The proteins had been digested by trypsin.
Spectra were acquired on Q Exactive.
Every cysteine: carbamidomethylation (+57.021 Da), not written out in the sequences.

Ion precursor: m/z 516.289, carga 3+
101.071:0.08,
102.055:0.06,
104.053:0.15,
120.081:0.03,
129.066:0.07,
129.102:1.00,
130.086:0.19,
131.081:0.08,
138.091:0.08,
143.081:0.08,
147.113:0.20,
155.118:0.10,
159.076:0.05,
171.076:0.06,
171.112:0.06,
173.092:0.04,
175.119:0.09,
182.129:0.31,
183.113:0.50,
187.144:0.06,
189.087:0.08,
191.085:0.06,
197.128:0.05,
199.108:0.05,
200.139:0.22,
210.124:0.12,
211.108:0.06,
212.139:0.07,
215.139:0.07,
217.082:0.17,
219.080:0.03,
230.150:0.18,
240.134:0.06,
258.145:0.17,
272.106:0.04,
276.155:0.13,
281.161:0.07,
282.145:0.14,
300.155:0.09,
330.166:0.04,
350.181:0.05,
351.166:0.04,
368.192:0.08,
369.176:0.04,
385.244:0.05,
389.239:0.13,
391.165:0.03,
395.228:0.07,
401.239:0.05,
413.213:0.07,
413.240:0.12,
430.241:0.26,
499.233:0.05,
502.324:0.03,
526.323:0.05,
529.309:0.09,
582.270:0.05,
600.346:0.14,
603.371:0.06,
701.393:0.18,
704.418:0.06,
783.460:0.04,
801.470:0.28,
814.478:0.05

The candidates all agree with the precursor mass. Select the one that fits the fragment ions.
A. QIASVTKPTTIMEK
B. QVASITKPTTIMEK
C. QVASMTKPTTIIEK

(C)
b and y ions matched in the spectrum: 4 for A, 4 for B and 8 for C.

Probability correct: 99%
Labelled peaks: y(1)-H2O (129.10) | y(7) (801.47) | a(2) (200.14) | y(1) (147.11) | y(1)-NH3 (130.09) | y(13)-NH3^2+ (701.39) | y(2)-H2O (258.15) | immonium M (104.05) | b(3)-NH3 (282.15) | y(2) (276.16) | y(3) (389.24) | int. PTTI (413.24) | b(2)-H2O (210.12) | int. PTT (300.16) | b(4)-H2O (368.19) | a(1) (101.07) | b(3)-H2O (281.16) | b(8)-H2O^2+ (413.21) | b(2)-NH3 (211.11) | y(6) (704.42) | y(5) (603.37) | immonium E (102.06) | y(7)^2+ (401.24) | int. PTTII (526.32) | b(5)-H2O (499.23) | y(7)-H2O (783.46) | b(4)-NH3 (369.18) | int. ASMT (391.17) | y(4) (502.32)
Likely also present: TDLTAVPASR, 2+, precursor 515.78. Ions: y(1) (175.12) | b(2) (217.08) | b(3) (330.17) | y(4) (430.24) | y(5) (529.31) | y(6) (600.35) | y(8) (814.48)